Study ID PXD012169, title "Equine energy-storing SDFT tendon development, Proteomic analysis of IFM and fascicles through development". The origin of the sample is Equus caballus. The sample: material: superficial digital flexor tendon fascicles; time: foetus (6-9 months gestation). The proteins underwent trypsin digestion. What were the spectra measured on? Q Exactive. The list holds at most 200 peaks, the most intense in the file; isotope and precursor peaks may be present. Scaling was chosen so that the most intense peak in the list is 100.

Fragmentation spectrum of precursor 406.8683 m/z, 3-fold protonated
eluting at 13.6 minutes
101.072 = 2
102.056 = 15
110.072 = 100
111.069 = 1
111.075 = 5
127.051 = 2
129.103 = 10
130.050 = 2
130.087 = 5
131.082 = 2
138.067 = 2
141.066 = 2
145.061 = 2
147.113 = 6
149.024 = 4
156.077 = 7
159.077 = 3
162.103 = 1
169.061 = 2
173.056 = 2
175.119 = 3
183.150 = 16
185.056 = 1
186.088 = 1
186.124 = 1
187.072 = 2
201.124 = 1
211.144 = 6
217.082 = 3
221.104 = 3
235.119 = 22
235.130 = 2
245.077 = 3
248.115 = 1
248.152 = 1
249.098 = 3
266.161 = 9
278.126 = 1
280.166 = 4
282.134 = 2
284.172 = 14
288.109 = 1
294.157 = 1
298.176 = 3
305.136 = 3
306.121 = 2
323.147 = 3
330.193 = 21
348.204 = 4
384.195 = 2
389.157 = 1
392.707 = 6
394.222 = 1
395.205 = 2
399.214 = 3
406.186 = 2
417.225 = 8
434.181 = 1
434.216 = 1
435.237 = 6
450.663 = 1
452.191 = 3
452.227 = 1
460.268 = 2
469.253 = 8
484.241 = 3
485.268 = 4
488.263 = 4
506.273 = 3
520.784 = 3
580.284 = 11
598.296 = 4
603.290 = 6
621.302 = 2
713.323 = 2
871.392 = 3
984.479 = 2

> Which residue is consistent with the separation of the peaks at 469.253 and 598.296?
Between the peaks lies a gap of 129.043, matching glutamate (E), for which the residue mass is 129.043.

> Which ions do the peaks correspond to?
y1 +K 147.11 | y2 +H 284.17 | y4 +GQ 469.25 | y4^2 235.13 | y5 +E 598.30 | y6 +D 713.32 | y8 +SA 871.39 | y9 +L 984.48 | b2 +HP 235.12 | b3 +L 348.20 | b4 +S 435.24 | b5 +A 506.27 | b6 +D 621.30 | y1-H2O 129.10 | y1-NH3 130.09 | y2-H2O 266.16 | y3-H2O 394.22 | y3-NH3 395.21 | y4-NH3 452.23 | y5-H2O 580.28 | b3-H2O 330.19 | b4-H2O 417.23 | b5-H2O 488.26 | b6-H2O 603.29 | internal SA-CO 131.08 | internal SA-H2O 141.07 | internal SA 159.08 | internal PL-CO 183.15 | internal GQ 186.09 | internal AD 187.07 | internal LS 201.12 | internal PL 211.14 | internal DE-CO 217.08 | internal DE 245.08 | internal PLS-H2O 280.17 | internal PLS 298.18 | internal GQH 323.15 | internal EGQH 452.19 | internal PLSAD 484.24 | Q immonium 101.07 | E immonium 102.06 | H immonium 110.07 | H immonium+i 111.08

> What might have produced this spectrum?
HPLSADEGQHK
How sure: 99%

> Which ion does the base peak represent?
Assignment for m/z 110.072: H immonium, i.e. the immonium ion of histidine.